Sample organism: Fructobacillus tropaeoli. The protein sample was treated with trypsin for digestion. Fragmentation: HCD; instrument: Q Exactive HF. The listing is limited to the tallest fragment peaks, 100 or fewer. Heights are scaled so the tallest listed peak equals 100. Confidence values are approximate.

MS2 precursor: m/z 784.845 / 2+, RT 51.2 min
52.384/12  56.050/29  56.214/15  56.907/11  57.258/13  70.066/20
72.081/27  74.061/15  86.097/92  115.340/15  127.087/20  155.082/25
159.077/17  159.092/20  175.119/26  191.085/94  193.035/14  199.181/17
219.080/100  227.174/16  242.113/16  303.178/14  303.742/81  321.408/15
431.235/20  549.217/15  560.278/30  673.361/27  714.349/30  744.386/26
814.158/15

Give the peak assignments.
175.119 (y1 +R) | 303.178 (y2 +Q) | 431.235 (y3 +Q) | 560.278 (y4 +E) | 673.361 (y5 +I) | 219.080 (b2 +M(+15.99)A) | 155.082 (b2-64) | 242.113 (b3-64) | 191.085 (a2) | 159.077 (int(AS)) | 86.097 (imm(L/I)) | 159.092 (imm(W))

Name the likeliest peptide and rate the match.
M(+15.99)ASSDWMAIEQQR
Match confidence: fairly high, 95%
Next best: MASSDWM(+15.99)AIEQQR, very low, 5%
The peaks do not settle the modification site.